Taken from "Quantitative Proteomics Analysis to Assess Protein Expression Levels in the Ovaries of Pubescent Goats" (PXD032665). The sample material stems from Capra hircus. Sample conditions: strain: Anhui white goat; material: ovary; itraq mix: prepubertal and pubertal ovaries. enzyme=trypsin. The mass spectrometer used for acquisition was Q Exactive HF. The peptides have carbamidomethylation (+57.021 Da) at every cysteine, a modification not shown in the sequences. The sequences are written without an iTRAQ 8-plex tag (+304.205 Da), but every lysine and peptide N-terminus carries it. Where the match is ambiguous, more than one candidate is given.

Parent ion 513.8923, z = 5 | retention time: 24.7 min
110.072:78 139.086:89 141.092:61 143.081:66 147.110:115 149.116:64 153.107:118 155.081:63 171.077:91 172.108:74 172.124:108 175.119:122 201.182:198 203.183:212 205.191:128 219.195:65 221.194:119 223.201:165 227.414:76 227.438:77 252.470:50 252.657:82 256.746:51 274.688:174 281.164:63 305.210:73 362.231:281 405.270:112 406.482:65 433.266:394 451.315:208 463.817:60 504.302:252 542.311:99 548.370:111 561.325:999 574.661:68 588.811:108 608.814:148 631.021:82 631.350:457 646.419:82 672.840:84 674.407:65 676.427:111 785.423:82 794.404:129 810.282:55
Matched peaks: 451.315 = y1 | 548.370 = y2 | 274.688 = y2++ | 676.427 = y4 | 588.811 = y9++ | 574.661 = y11+++ | 631.350 = y13+++ | 362.231 = b1 | 433.266 = b2 | 504.302 = b3 | 561.325 = b4 | 674.407 = b5 | 405.270 = a2 | 143.081 = int. AA | 155.081 = int. GP | 305.210 = cleaved tag
Shortlist:
1. GAAGLP(+15.99)GP(+15.99)KGDRGDAGPK: 70%